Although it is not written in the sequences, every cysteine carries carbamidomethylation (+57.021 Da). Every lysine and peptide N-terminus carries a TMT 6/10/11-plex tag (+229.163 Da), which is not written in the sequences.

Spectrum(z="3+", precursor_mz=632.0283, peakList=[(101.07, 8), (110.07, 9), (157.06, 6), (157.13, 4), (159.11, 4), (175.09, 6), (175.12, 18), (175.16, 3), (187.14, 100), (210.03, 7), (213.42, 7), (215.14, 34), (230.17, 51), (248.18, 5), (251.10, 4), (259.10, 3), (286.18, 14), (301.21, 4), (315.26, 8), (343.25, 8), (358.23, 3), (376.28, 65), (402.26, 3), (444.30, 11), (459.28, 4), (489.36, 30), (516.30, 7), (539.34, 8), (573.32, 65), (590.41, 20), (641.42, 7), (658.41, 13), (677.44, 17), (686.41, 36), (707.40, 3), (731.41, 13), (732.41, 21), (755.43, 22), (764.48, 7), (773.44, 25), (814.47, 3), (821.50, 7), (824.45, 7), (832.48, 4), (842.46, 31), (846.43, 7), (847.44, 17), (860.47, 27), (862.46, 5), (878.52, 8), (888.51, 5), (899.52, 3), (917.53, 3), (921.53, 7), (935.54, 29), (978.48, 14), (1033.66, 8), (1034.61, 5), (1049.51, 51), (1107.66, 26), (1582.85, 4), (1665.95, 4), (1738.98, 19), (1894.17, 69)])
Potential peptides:
* ATGGGLSSVGGGSSTIK (0.99)
Formula: C74[13C]8H142N20[15N]2O28
Theoretical neutral mass: 1893.0573 Da
Precursor mass error: +3.0 ppm
Explained intensity: 47%
Backbone bonds with an ion: 16 of 16
Observed mass: 1893.063 Da
Order taken from the database: none
Annotation: 376.28: y1+, 489.36: y2+, 590.41: y3+, 677.44: y4+, 764.48: y5+, 821.50: y6+, 878.52: y7+, 935.54: y8+, 1034.61: y9+, 301.21: b1+, 402.26: b2+, 459.28: b3+, 516.30: b4+, 573.32: b5+, 686.41: b6+, 773.44: b7+, 860.47: b8+, 917.53: y8-H2O+, 755.43: b7-H2O+, 842.46: b8-H2O+, 658.41: a6+, 832.48: a8+, 259.10: internal-GGGS, 230.17: whole tag

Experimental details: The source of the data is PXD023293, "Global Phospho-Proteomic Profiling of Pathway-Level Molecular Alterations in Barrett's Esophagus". The sample under study is from Homo sapiens. Sample details: material: esophageal biopsy; multiplexed: Barrett's esophagus, paired adjacent normal and non-Barrett's control biopsies. Proteins were subjected to digestion with trypsin. Mass spectrometer: Q Exactive HF-X. Fragment m/z values are singly charged equivalents where a charge could be assigned, and as recorded otherwise.